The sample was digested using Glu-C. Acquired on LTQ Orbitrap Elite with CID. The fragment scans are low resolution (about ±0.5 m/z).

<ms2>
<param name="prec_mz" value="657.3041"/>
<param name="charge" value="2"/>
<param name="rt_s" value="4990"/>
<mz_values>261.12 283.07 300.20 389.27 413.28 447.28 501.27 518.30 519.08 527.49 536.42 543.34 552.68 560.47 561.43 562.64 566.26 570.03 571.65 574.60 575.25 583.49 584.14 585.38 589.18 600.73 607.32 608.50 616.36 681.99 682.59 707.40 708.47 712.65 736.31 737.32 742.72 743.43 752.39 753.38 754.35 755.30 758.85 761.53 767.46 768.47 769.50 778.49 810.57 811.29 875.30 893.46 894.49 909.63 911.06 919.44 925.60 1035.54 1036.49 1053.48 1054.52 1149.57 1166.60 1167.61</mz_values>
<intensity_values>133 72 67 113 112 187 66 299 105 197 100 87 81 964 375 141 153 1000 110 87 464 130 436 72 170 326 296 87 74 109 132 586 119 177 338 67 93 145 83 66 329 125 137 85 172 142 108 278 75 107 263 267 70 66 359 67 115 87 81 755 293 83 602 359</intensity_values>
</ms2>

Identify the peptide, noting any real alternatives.
GDTFDAFGNKIE, 99%

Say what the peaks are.
y2 at 261.12; y3 at 389.27; y5 at 560.47; y6 at 707.40; y7 at 778.49; y8 at 893.46; y8^2 at 447.28; b6 at 607.32; b7 at 754.35; b8 at 811.29; b10 at 1053.48; b11 at 1166.60; y5-NH3 at 543.34; b5-H2O at 518.30; b6-H2O at 589.18; b7-H2O at 736.31; b10-H2O at 1035.54; b11-NH3 at 1149.57; y5 isotope at 561.43; b6 isotope at 608.50; y6 isotope at 708.47; b7 isotope at 755.30; y8 isotope at 894.49; b10 isotope at 1054.52; b11 isotope at 1167.61

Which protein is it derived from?
Elongation factor 3 (tef3, O94489), residues 1001 to 1012.